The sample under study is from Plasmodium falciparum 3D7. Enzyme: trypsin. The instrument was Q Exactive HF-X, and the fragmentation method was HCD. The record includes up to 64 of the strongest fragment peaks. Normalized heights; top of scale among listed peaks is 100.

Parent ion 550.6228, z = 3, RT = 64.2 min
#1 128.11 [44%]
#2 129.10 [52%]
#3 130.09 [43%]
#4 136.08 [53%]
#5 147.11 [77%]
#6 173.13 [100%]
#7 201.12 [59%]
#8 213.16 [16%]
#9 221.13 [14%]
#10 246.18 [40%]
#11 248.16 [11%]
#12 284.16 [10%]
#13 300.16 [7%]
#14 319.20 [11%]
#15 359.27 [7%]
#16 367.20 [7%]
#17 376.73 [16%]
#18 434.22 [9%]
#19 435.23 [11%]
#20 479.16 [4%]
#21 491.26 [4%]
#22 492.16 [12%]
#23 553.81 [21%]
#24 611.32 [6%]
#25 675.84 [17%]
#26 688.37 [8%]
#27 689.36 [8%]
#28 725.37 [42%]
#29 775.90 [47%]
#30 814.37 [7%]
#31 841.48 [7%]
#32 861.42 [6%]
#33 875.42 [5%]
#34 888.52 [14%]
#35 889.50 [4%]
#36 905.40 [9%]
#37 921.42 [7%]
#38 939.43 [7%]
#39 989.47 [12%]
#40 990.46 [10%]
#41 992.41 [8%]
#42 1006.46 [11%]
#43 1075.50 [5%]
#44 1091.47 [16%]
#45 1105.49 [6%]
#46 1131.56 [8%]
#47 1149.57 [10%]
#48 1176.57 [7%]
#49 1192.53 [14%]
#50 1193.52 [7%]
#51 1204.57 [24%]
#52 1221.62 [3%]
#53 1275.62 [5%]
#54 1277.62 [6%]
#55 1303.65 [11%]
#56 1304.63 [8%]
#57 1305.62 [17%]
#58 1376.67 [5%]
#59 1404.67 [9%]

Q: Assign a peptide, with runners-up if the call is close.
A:
- VTVEDERFEWLVK | near certain

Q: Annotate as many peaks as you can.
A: 129.10 -> y1-H2O | 130.09 -> y1-NH3 | 147.11 -> y1 | 173.13 -> a2 | 201.12 -> b2 | 213.16 -> LV internal | 246.18 -> y2 | 359.27 -> y3 | 553.81 -> y8 2+ | 611.32 -> y9 2+ | 675.84 -> y10 2+ | 725.37 -> y11 2+ | 775.90 -> y12 2+ | 1404.67 -> b11

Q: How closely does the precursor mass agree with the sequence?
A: The calculated m/z is 550.6226, so the error is +0.3 ppm.

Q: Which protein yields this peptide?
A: Obg-like ATPase 1 (PF3D7_0722400, Q8IBM9), residues 63 to 75.